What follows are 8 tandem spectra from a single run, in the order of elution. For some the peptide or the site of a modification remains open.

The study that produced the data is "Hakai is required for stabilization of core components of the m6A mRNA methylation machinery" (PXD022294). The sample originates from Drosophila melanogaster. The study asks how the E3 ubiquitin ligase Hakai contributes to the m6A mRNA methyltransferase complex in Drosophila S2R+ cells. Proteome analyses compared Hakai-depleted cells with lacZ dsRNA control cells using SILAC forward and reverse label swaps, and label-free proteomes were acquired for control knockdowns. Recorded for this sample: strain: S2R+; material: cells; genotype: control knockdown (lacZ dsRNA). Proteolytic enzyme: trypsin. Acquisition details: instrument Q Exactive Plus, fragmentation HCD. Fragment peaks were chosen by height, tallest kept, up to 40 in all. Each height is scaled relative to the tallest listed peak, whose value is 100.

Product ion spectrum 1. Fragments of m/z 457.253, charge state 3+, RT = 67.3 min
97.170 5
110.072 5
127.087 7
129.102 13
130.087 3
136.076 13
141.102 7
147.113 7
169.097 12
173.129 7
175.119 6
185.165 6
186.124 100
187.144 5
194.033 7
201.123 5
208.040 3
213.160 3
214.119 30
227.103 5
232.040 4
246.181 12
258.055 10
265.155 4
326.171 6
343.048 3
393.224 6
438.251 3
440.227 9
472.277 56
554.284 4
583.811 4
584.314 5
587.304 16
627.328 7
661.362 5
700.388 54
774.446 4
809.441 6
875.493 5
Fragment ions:
175.119	y1+ +R
661.362	y5+
774.446	y6+ +L
875.493	y7+ +T
438.251	y7++
583.811	y10++ +GAY
627.328	y11++ +S
201.123	b2+ +LS
173.129	a2+
136.076	Y immonium
584.314	y10++ isotope
Candidate: LSGAYTLEQTKR with an M+3 precursor, high, 90%
PTMs: none; Chemical formula: C59H99N17O20; Stretches of unproven order: G3-Y5, E8-K11

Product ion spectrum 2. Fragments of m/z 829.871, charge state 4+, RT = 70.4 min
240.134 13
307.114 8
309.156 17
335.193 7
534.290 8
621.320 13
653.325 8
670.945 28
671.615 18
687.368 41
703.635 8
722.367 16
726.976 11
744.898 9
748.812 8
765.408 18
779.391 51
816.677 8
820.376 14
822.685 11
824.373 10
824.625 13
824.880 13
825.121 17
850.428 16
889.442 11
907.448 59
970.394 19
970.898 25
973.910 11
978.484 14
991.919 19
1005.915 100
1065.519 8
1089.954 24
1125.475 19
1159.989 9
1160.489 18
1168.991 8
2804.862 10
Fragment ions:
335.193	y3+ +STK
534.290	y6+ +AGA
621.320	y7+ +S
722.367	y8+ +T
779.391	y9+ +G
850.428	y10+ +A
907.448	y11+ +G
978.484	y12+ +A
1065.519	y13+ +S
748.812	b12++
970.394	b17++
1005.915	b18++ +A
670.945	b18+++
1089.954	b20++ +PA
726.976	b20+++
1125.475	b21++ +A
1168.991	b22++ +S
889.442	y11-H2O+
1159.989	b22-H2O++
1160.489	b22-NH3++
825.121	precursor-NH3++++
240.134	int APA
970.898	b17++ isotope
Candidate: DFDRDVM(ox)RNESDQGSGNAPAASAGAGTSAGASTK with an M+2 precursor, high, 90%
PTMs: oxidation on M7; Chemical formula: C130H208N44O56S; Protein's organism: Drosophila melanogaster; Stretches of unproven order: D1-D12, Q13-N17, P19-A20, A29-A31, S32-K34

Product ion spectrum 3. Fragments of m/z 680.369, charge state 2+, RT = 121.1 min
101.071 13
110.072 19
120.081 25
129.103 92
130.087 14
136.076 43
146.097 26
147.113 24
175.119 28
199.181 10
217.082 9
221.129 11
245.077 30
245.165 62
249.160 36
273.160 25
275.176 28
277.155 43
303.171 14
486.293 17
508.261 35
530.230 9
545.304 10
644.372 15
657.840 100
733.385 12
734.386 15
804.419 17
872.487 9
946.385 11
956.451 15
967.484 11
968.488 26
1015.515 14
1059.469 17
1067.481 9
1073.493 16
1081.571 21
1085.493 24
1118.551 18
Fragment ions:
175.119	y1+ +R
733.385	y7+
804.419	y8+ +A
967.484	y9+ +Y
277.155	b2+ +IY
249.160	a2+
136.076	Y immonium
734.386	y7+ isotope
968.488	y9+ isotope
Candidate: IYLYATATGEVR with an M+3 precursor, high, 85%
PTMs: none; Chemical formula: C62H97N15O19; Protein's organism: Drosophila melanogaster; Stretches of unproven order: I1-Y2, T6-V11

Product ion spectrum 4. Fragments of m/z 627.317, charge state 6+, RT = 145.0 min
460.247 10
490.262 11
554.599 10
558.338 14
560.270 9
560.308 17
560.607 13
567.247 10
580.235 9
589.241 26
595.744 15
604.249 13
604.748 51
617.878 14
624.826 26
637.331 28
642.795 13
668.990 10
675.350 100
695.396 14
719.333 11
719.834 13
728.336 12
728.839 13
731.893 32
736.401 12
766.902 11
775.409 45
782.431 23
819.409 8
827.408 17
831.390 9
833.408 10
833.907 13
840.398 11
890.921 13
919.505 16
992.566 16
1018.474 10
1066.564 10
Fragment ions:
558.338	y5+
695.396	y6+ +H
782.431	y7+ +S
460.247	y8++ +H
560.308	y10++ +SL
624.826	y11++ +E
675.350	y12++ +T
731.893	y13++ +L
775.409	y14++ +S
766.902	y14-NH3++
840.398	b15-NH3++
Candidate: QIPAFIKEHM(ox)SHSSSPIDGQSLTESLHSHGINVR with an M+3 precursor, moderate, 80%

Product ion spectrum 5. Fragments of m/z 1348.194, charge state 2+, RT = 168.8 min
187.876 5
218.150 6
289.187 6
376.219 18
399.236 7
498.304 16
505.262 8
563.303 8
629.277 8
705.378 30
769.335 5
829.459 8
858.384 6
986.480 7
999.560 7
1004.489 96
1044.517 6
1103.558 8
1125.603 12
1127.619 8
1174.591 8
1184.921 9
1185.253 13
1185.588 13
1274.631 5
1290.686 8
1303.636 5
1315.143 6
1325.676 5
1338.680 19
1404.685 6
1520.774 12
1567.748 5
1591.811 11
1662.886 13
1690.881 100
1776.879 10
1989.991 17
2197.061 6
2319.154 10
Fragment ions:
218.150	y2+ +AK
289.187	y3+ +A
376.219	y4+ +S
505.262	y5+ +E
705.378	y7+ +SL
1004.489	y10+ +PSD
1103.558	y11+ +V
1174.591	y12+ +A
1303.636	y13+ +E
1404.685	y14+ +T
1567.748	y15+ +Y
2197.061	y21+
399.236	b3+ +RLE
498.304	b4+ +V
829.459	b7+ +PAY
999.560	b9+ +GL
1127.619	b10+ +Q
1290.686	b11+ +Y
1520.774	b13+ +TE
1591.811	b14+ +A
1690.881	b15+ +V
1989.991	b18+ +PSD
2319.154	b21+ +SLE
1274.631	b24++ +SAA
986.480	y10-H2O+
1662.886	a15+
1338.680	precursor-H2O++
629.277	int PSDSLE
Candidate: RLEVPAYGLQYTEAVPSDSLESAAK with an M+1 precursor, high, 90%
PTMs: none; Chemical formula: C119H188N30O41; Stretches of unproven order: R1-E3, P5-Y7, G8-L9, P16-D18, S19-L20

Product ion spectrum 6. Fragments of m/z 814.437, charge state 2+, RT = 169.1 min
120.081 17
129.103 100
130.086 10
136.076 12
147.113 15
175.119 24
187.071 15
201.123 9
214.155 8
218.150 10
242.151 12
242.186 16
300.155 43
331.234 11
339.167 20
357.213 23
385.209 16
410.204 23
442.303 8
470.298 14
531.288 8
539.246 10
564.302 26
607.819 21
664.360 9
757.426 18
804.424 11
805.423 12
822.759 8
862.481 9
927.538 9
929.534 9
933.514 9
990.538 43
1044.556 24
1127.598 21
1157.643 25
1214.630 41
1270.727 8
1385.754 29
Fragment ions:
175.119	y1+ +R
531.288	y4+ +LQD
862.481	y7+ +AFL
933.514	y8+ +A
990.538	y9+ +G
1127.598	y10+ +H
564.302	y10++
1214.630	y11+ +S
607.819	y11++
664.360	y12++ +I
187.071	b2+ +DA
300.155	b3+ +L
805.423	precursor-NH3++
120.081	F immonium
Candidate: DALISHGAAFLLQDR with an M+1 precursor, very high, 99%
PTMs: none; Chemical formula: C72H115N21O22; Protein's organism: Drosophila melanogaster; Stretches of unproven order: D1-A2, A9-L11, L12-D14

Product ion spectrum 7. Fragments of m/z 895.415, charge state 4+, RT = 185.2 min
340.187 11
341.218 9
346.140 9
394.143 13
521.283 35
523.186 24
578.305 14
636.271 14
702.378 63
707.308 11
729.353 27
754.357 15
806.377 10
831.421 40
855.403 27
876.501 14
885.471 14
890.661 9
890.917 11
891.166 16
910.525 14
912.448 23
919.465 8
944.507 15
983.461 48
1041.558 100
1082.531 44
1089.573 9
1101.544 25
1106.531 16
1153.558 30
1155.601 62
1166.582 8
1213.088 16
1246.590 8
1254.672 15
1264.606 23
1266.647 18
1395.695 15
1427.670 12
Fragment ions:
729.353	y6+
1106.531	y18++
1213.088	y20++ +NV
912.448	y23+++ +PNV
890.661	precursor-H2O++++
890.917	precursor-NH3++++
891.166	precursor-NH3++++ isotope
Candidate: QLEEDC(nem)PNVNVNC(nem)LEDKIKLEGDPENVDR with an M+1 precursor, low, 50%; else QLEEDC(nem)PN(deam)VNVNC(nem)LEDKIKLEGDPENVDR, very low, 5%

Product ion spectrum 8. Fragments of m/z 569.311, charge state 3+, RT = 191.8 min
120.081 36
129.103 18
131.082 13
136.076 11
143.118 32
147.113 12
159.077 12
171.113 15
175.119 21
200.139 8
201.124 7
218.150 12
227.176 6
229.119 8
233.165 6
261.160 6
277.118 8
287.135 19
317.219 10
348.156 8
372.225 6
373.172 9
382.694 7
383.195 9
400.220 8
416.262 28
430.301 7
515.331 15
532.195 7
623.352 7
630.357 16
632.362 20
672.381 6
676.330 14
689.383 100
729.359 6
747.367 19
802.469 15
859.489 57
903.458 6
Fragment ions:
147.113	y1+ +K
218.150	y2+ +A
317.219	y3+ +V
430.301	y4+ +L
632.362	y6+ +SD
689.383	y7+ +G
802.469	y8+ +L
859.489	y9+ +G
159.077	b2+ +SA
287.135	b3+ +Q
400.220	b4+ +I
676.330	b6+ +FE
747.367	b7+ +A
903.458	b9+ +VG
129.103	y1-H2O+
200.139	y2-H2O+
201.124	y2-NH3+
383.195	b4-NH3+
729.359	b7-H2O+
131.082	a2+
372.225	a4+
143.118	int AV-CO
171.113	int AV
229.119	int DL
233.165	int IF-CO
261.160	int IF
277.118	int FE
348.156	int FEA
373.172	int LGSD
120.081	F immonium
Candidate: SAQIFEAVGLGSDLVAK with an M+1 precursor, very high, 99%
PTMs: none; Chemical formula: C76H125N19O25; Protein's organism: Drosophila melanogaster; Stretches of unproven order: S1-A2, F5-E6, S12-D13